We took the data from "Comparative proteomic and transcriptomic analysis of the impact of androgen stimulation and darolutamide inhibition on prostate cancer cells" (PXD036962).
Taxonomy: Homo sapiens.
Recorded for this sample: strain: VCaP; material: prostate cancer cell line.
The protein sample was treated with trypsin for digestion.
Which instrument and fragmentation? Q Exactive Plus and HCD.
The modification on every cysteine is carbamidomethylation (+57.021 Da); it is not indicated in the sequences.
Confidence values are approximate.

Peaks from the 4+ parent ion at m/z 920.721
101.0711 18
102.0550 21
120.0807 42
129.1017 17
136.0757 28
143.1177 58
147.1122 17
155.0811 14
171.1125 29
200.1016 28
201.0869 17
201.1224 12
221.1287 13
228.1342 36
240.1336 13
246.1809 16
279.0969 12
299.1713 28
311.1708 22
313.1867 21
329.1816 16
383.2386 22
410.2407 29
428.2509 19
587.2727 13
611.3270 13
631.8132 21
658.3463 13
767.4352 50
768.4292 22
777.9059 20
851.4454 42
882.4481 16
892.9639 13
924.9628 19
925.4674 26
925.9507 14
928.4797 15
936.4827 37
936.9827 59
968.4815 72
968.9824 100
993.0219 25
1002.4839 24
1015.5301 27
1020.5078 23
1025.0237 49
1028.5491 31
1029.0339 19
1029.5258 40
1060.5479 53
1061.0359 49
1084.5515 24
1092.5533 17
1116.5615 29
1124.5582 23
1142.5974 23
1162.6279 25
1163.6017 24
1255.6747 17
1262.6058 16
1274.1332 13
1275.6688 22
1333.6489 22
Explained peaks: 101.0711 Q immonium, 102.0550 E immonium, 120.0807 F immonium, 129.1017 y1-H2O, 143.1177 a2, 147.1122 y1, 171.1125 b2, 200.1016 QA internal, 201.0869 EA internal, 201.1224 TV internal, 228.1342 b3, 246.1809 y2, 299.1713 AVQ internal, 311.1708 b4-H2O, 313.1867 QAI internal, 329.1816 b4, 383.2386 y3, 410.2407 b5-H2O, 428.2509 b5, 611.3270 y5, 658.3463 b7-H2O, 767.4352 y6, 777.9059 y13^2, 851.4454 y14^2, 882.4481 y7, 892.9639 y15-CH4SO^2, 924.9628 y15^2, 925.4674 y15^2 M+1, 936.4827 y16-CH4SO^2, 936.9827 y16-CH4SO^2 M+1, 968.4815 y16^2, 968.9824 y16^2 M+1, 993.0219 y17-CH4SO^2, 1002.4839 b10-H2O, 1020.5078 b10, 1025.0237 y17^2, 1029.5258 y8, 1060.5479 y18^2, 1116.5615 b11-NH3, 1124.5582 y19^2, 1142.5974 y9, 1255.6747 y10, 1262.6058 b12, 1274.1332 y22^2, 1333.6489 b13
Assignment: GIGTVTFEQSIEAVQAISM(+15.99)FNGQLLFDRPMHVK - 0.99
Mods: oxidation on M19; Monoisotopic mass: 3678.8538 Da; Matched intensity: 76%; Cleavages seen: 24 of 32; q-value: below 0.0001; Organism: Homo sapiens